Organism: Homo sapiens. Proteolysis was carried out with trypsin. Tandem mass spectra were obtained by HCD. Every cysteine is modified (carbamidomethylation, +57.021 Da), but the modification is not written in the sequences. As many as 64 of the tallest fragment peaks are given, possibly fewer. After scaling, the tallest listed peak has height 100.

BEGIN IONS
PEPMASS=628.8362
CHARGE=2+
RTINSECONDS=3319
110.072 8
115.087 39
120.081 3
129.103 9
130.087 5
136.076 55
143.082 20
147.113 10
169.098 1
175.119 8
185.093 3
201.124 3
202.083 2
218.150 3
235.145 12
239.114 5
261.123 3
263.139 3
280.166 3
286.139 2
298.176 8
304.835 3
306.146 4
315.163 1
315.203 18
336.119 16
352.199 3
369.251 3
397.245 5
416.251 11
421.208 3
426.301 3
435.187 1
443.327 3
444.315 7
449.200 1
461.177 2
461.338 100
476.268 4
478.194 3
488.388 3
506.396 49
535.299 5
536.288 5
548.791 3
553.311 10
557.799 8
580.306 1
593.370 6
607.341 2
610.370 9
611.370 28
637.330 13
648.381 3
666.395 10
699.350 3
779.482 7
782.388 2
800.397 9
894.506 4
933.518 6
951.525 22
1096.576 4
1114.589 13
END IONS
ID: (+43.01)-VYGDIIHTPAK, 99%
Protein match: Succinate-semialdehyde dehydrogenase, mitochondrial (ALDH5A1, P51649)
Protein positions: 174-184
Protein's organism: Homo sapiens
Residues the ladder does not order: none
Interpreted peaks: {"147.113": "y1", "218.150": "y2", "315.203": "y3", "416.251": "y4", "553.311": "y5", "666.395": "y6", "779.482": "y7", "894.506": "y8", "951.525": "y9", "476.268": "y9++", "1114.589": "y10", "557.799": "y10++", "143.082": "b1", "306.146": "b2", "478.194": "b4", "129.103": "y1-H2O", "130.087": "y1-NH3", "201.124": "y2-NH3", "298.176": "y3-NH3", "535.299": "y5-H2O", "536.288": "y5-NH3", "648.381": "y6-H2O", "933.518": "y9-H2O", "1096.576": "y10-H2O", "548.791": "y10-H2O++", "115.087": "a1", "169.098": "int PA", "239.114": "int HT", "286.139": "int GDI", "336.119": "int YGD", "352.199": "int IHT", "110.072": "imm H", "136.076": "imm Y"}